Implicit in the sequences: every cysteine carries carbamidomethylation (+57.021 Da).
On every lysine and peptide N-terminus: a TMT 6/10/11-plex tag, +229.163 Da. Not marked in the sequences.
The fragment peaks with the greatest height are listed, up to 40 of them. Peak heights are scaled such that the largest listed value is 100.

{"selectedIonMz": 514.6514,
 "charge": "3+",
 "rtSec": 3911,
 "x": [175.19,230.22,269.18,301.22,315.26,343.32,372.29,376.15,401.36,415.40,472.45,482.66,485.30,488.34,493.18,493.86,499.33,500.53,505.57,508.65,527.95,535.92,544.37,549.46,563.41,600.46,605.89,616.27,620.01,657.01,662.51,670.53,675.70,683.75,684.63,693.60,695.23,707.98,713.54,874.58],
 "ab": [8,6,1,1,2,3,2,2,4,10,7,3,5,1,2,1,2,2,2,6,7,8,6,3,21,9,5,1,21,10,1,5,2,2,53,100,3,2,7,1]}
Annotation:
ion	m/z
y1	175.19
y4	488.34
y6	713.54
y7^2	535.92
y8^2	600.46
b1	343.32
b2	472.45
b3^2	415.40
b5^2	527.95
b6^2	563.41
b7^2	620.01
b8^2	684.63
Call: IEKPQAIER (almost certain, 99%)
PTMs: only the fixed ones
Molecular formula: C63[13C]8H122N16[15N]2O19
Calculated mass: 1540.9343 Da
Mass error: -1.2 ppm
Explained intensity: 46%
Bond coverage: 7 of 8
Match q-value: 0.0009
Neutral mass: 1540.932 Da
Order not shown by the fragments: P4-Q5

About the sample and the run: The sample was prepared from Paratrimastix pyriformis. Sample conditions: material: cells; tmt channels: differential centrifugation subcellular fractions (LOPIT). The digest was prepared with trypsin. Precursors were fragmented using CID; instrument: Orbitrap Fusion. Fragments were measured at unit resolution, so match them within 0.5 m/z.